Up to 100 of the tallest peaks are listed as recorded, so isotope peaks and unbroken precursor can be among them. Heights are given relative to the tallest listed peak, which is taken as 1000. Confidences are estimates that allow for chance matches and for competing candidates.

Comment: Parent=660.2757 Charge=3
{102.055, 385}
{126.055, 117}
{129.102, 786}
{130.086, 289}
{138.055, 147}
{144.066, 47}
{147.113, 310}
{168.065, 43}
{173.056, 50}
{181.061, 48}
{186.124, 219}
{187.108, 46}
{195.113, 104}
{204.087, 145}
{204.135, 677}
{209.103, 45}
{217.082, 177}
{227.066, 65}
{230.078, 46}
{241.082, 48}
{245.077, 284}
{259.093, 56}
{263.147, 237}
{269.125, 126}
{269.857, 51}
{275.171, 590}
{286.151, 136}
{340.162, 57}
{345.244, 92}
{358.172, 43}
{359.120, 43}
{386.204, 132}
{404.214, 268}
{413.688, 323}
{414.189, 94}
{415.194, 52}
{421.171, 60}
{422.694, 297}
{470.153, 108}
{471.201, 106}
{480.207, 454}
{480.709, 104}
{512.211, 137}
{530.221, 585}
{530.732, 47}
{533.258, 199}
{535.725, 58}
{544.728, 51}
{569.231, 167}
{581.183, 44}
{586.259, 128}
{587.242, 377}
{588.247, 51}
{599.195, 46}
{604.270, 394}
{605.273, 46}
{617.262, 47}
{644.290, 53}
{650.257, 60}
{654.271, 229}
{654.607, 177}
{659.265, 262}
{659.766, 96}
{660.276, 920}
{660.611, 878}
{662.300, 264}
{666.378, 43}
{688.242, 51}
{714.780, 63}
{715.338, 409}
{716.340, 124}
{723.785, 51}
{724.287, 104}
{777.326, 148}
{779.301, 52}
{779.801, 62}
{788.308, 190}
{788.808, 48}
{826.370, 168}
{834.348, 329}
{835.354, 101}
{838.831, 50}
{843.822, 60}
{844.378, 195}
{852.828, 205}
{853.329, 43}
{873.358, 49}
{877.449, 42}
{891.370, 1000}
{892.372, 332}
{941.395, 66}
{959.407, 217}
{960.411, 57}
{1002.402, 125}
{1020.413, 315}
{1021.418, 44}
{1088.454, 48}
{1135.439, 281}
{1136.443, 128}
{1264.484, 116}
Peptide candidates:
- EREDGKEDEGGN(+0.98)EEEAGK 0.99
Theoretical neutral mass: 1977.8036 Da; Mass error: +0.9 ppm; Backbone bonds with an ion: 16 of 17; Protein match: High mobility group nucleosome-binding domain-containing protein 5 (HMGN5, P82970); Residues: 234-251; Protein's organism: Homo sapiens; Residues the ladder does not order: E3-D4
Peaks accounted for: 102.06: a(1) | 129.10: y(1)-H2O | 130.09: y(1)-NH3 | 147.11: y(1) | 173.06: internal DG | 186.12: y(2)-H2O | 187.11: y(2)-NH3 | 204.14: y(2) | 217.08: internal ED-CO | 227.07: internal ED-H2O | 230.08: internal GGN(+0.98) | 241.08: internal EE-H2O | 245.08: internal ED | 259.09: internal EE | 269.13: b(2)-NH3 | 275.17: y(3) | 286.15: b(2) | 358.17: b(6)^2 | 359.12: internal DEGG | 386.20: y(4)-H2O | 404.21: y(4) | 413.69: b(7)-H2O^2 | 414.19: b(7)-H2O^2+i | 422.69: b(7)^2 | 471.20: b(8)-H2O^2 | 480.21: b(8)^2 | 480.71: b(8)^2+i | 512.21: b(4)-H2O | 530.22: b(4) | 533.26: y(5) | 535.73: b(9)-H2O^2 | 544.73: b(9)^2 | 569.23: b(5)-H2O | 587.24: b(5) | 588.25: b(5)+i | 617.26: y(17)^3 | 644.29: y(6)-H2O | 650.26: b(12)-H2O^2 | 654.27: parent-H2O^3 | 654.61: parent-H2O^3+i | 660.28: parent^3 | 660.61: parent^3+i | 662.30: y(6) | 714.78: b(13)-H2O^2 | 715.34: b(6) | 716.34: b(6)+i | 723.79: b(13)^2 | 777.33: y(7) | 779.30: b(14)-H2O^2 | 779.80: b(14)-NH3^2 | 788.31: b(14)^2 | 788.81: b(14)^2+i | 826.37: b(7)-H2O | 834.35: y(8) | 835.35: y(8)+i | 838.83: y(16)-NH3^2 | 843.82: b(15)-H2O^2 | 844.38: b(7) | 852.83: b(15)^2 | 853.33: b(15)^2+i | 873.36: y(9)-H2O | 891.37: y(9) | 892.37: y(9)+i | 941.40: b(8)-H2O | 959.41: b(8) | 960.41: b(8)+i | 1002.40: y(10)-H2O | 1020.41: y(10) | 1021.42: y(10)+i | 1088.45: b(9) | 1135.44: y(11) | 1136.44: y(11)+i | 1264.48: y(12)

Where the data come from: Organism(s): Homo sapiens. The digest was prepared with trypsin. The fragmentation method was HCD.